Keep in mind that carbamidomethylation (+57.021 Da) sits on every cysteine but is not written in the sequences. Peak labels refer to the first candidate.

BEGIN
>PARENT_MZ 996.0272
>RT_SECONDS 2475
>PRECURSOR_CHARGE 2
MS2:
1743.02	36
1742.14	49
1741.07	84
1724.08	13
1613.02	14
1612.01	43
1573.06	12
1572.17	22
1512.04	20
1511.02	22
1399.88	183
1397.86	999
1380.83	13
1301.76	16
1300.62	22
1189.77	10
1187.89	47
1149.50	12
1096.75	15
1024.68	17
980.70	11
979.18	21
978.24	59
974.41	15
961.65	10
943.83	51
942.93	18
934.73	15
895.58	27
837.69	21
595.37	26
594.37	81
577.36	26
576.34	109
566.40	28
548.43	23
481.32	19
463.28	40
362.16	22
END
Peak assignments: 895.58 [y8], 1187.89 [y10], 1300.62 [y11], 1397.86 [y12], 1511.02 [y13], 1612.01 [y14], 1741.07 [y15], 481.32 [b4], 594.37 [b5], 1096.75 [b9], 1572.17 [b13], 362.16 [b3-H2O], 463.28 [b4-H2O], 576.34 [b5-H2O], 566.40 [a5], 577.36 [b5-H2O iso1], 595.37 [b5 iso1], 1301.76 [y11 iso1], 1512.04 [y13 iso1], 1573.06 [b13 iso1], 1613.02 [y14 iso1], 1742.14 [y15 iso1]
Best candidate: HIETIPIYEFTNITATK (almost certain)
Modifications: none
Elemental formula: C92H143N21O28
Monoisotopic mass: 1990.0411 Da
Precursor mass error: -0.7 ppm
Intensity explained: 77%
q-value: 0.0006
Protein: HAD hydrolase, IIB family protein (TS59_0086, A0AAE2EHU3)
Residues whose order the peaks leave open: H1-I2, Y8-E9, F10-I13, T14-K17

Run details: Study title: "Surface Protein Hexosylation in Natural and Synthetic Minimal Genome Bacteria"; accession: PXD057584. Species in the dataset: Mycoplasmoides genitalium G37 and Mycoplasma mycoides subsp. capri str. GM12. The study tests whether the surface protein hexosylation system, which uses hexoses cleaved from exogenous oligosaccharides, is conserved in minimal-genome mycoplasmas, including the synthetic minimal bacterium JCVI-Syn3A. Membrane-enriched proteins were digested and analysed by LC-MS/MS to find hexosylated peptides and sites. Sample details: strain: JCVI-Syn3A; material: membrane-enriched cell fraction; genotype: synthetic minimal genome; medium: SP4 medium with 3 mg/mL maltose; time: stationary phase; extract: trypsin/Lys-C digest, C18 cleanup. Proteins were cut into peptides with trypsin. The experiment used LTQ Orbitrap Velos Pro as its mass spectrometer. Low-resolution MS/MS; allow 0.5 m/z on fragment masses.